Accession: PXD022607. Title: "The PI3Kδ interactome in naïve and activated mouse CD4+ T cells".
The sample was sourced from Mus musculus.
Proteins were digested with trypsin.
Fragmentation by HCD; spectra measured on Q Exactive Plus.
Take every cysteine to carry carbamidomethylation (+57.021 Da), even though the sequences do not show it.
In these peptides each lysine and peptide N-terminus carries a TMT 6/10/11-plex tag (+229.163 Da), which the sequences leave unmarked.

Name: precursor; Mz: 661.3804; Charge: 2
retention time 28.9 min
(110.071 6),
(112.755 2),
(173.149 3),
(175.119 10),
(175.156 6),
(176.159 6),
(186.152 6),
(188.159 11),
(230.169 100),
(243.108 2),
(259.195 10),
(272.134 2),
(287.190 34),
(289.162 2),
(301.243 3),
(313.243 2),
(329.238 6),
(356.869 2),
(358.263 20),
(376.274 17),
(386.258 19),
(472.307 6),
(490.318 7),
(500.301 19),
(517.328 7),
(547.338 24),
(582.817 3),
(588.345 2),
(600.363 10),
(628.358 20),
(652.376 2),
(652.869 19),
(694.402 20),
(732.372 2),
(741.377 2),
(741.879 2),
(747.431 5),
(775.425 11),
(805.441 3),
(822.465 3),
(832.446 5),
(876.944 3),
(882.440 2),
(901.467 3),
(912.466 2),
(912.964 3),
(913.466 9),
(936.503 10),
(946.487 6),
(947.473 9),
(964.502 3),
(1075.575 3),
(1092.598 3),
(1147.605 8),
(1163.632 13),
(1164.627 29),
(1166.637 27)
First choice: GVNQFGNK (confident)
Calculated monoisotopic mass: 1320.7556 Da
Share of listed intensity explained: 65%
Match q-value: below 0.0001
Source protein: Cleavage and polyadenylation specificity factor subunit 5 (Nudt21, Q9CQF3)
Protein positions: 16-23
Taxon: Mus musculus
Precursor neutral mass: 1320.746 Da
Peak assignments: intact tag = 230.169; internal NQ = 243.108; a1 = 259.195; b1 = 287.190; a2 = 358.263; y1 = 376.274; b2 = 386.258; a3 = 472.307; y2 = 490.318; b3 = 500.301; y3 = 547.338; a4 = 600.363; b4 = 628.358; precursor-H2O²⁺ = 652.376; precursor-NH3²⁺ = 652.869; y4 = 694.402; a5 = 747.431; b5 = 775.425; y5-NH3 = 805.441; y5 = 822.465; b6 = 832.446; y6 = 936.503; b7 = 946.487